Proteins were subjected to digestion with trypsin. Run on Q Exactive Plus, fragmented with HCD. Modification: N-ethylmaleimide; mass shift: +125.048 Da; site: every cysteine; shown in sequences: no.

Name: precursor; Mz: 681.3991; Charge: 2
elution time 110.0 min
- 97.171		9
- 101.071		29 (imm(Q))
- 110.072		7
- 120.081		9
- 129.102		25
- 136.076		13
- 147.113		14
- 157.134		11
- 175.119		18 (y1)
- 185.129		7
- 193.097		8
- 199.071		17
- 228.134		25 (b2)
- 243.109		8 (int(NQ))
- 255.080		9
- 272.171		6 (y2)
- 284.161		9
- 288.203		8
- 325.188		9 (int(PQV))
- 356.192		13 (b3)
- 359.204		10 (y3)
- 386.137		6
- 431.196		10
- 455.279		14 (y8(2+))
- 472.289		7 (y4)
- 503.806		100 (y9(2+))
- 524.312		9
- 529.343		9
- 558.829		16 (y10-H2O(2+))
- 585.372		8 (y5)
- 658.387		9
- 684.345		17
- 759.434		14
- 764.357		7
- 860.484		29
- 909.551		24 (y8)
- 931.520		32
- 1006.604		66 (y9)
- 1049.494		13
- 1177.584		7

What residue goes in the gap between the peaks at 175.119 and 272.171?
A residue mass of 97.053, that of proline (P), matches the observed gap of 97.052.

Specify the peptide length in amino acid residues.
It contains 12 residues.

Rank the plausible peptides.
INQPPQVIISPR (confidence 99%)

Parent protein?
FI19480p1 (Dmel\CG7565, Q9VSC9), residues 427 to 438; it is shared, with other genes numbering 1.